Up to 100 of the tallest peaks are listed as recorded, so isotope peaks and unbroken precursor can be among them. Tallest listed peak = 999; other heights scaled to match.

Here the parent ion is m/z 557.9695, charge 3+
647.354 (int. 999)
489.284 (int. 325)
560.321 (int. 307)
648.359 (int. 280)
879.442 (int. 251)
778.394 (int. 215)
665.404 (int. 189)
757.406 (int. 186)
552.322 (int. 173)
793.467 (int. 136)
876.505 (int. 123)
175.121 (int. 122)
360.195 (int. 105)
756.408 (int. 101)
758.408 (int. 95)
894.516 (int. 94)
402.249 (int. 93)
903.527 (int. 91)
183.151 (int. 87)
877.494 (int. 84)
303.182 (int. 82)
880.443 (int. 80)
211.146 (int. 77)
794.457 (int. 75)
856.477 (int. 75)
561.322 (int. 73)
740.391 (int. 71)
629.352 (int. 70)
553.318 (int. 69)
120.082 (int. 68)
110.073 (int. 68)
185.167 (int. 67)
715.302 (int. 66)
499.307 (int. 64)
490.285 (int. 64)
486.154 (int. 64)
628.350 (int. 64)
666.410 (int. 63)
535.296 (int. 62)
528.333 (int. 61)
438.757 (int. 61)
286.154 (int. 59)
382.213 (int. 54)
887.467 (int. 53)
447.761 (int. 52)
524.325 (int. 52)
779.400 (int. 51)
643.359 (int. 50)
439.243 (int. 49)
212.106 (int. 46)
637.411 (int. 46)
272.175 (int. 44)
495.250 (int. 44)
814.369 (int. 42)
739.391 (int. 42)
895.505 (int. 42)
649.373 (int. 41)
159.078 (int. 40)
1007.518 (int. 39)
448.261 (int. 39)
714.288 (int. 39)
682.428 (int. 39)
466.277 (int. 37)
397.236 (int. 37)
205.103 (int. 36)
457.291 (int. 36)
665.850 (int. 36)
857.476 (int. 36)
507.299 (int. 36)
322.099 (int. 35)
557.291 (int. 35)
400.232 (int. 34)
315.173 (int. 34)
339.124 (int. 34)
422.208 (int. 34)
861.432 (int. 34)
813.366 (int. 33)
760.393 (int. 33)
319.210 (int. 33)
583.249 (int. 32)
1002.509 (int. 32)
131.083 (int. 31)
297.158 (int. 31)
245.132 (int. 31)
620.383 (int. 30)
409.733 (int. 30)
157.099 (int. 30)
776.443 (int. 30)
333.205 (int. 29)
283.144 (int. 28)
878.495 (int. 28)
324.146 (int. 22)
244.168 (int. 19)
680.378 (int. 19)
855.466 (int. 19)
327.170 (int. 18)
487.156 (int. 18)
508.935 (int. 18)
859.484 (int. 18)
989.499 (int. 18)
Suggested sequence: LPLGNGIQTMSASVQR 0.99
Theoretical neutral mass: 1670.8774 Da | Precursor mass error: +5.5 ppm | Backbone bonds with an ion: 11 of 15 | Neutral mass: 1670.887 Da | Order not shown by the fragments: L1-P2, L3-G6
Identified fragments: y6 647.354 | y4 489.284 | y5 560.321 | y6 isotope 648.359 | y8 879.442 | y7 778.394 | b7 665.404 | b6 552.322 | b8 793.467 | b9-H2O 876.505 | y1 175.121 | b9 894.516 | y3 402.249 | a2 183.151 | b9-NH3 877.494 | y2 303.182 | y8 isotope 880.443 | b2 211.146 | y5 isotope 561.322 | y4 isotope 490.285 | b7 isotope 666.410 | b6-NH3 535.296 | y2-NH3 286.154 | int PLGN 382.213 | a6 524.325 | y7 isotope 779.400 | a7 637.411 | y9-H2O²⁺ 495.250 | int SA 159.078 | y6-H2O²⁺ 315.173 | y8-H2O 861.432 | y7-H2O 760.393 | int SA-CO 131.083 | b8-NH3 776.443 | b9-NH3 isotope 878.495 | y9-H2O 989.499

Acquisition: Organism(s): Homo sapiens. Protease: trypsin. Method used for fragmentation: HCD.